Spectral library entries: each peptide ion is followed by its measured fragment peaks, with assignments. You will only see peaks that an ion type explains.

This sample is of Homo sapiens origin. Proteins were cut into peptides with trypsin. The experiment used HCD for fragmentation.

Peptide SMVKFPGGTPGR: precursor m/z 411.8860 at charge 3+
	120.081 Th, 401 "immonium F"
	131.081 Th, 75 "internal GT-CO"
	155.081 Th, 69 "internal PG"
	159.077 Th, 107 "internal GT"
	165.100 Th, 212 "y3++"
	175.119 Th, 271 "y1"
	191.085 Th, 660 "a2"
	212.103 Th, 131 "internal PGG"
	219.080 Th, 289 "b2"
	228.170 Th, 302 "internal VK"
	232.139 Th, 92 "y2"
	276.170 Th, 60 "internal KF"
	312.166 Th, 213 "y3-NH3"
	313.148 Th, 63 "internal PGGT"
	321.171 Th, 207 "y7++"
	329.193 Th, 714 "y3"
	375.239 Th, 273 "internal VKF"
	394.706 Th, 114 "y8++"
	458.749 Th, 93 "y9++"
	469.255 Th, 62 "y5-H2O"
	472.288 Th, 80 "internal VKFP"
	487.263 Th, 185 "y5"
	508.285 Th, 62 "y10++"
	526.274 Th, 75 "y6-H2O"
	544.284 Th, 313 "y6"
	575.300 Th, 49 "b5-H2O"
	593.312 Th, 130 "b5"
	623.327 Th, 285 "y7-H2O"
	641.336 Th, 1000 "y7"
	770.392 Th, 97 "y8-H2O"
	788.405 Th, 363 "y8"
	804.399 Th, 87 "b8"
Probability correct: 99%

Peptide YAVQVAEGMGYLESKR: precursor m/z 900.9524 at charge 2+
	136.075 Th, 89 "immonium Y"
	175.118 Th, 315 "y1"
	200.139 Th, 70 "internal VQ-CO"
	207.112 Th, 75 "a2"
	228.133 Th, 319 "internal VQ"
	235.108 Th, 482 "b2"
	299.169 Th, 80 "internal AVQ"
	327.201 Th, 76 "internal VQV"
	334.172 Th, 234 "b3"
	390.245 Th, 74 "y3"
	445.202 Th, 69 "b4-NH3"
	462.236 Th, 335 "b4"
	519.284 Th, 87 "y4"
	561.302 Th, 203 "b5"
	670.339 Th, 97 "y12++"
	725.854 Th, 110 "y13-NH3++"
	734.361 Th, 262 "y13++"
	783.897 Th, 222 "y14++"
	892.446 Th, 428 "p-NH3++"
	983.481 Th, 100 "y8"
	1040.518 Th, 545 "y9"
	1169.568 Th, 405 "y10"
	1240.595 Th, 1000 "y11"
	1339.650 Th, 308 "y12"
	1340.655 Th, 310 "y12 isotope"
	1467.708 Th, 95 "y13"
Probability correct: 99%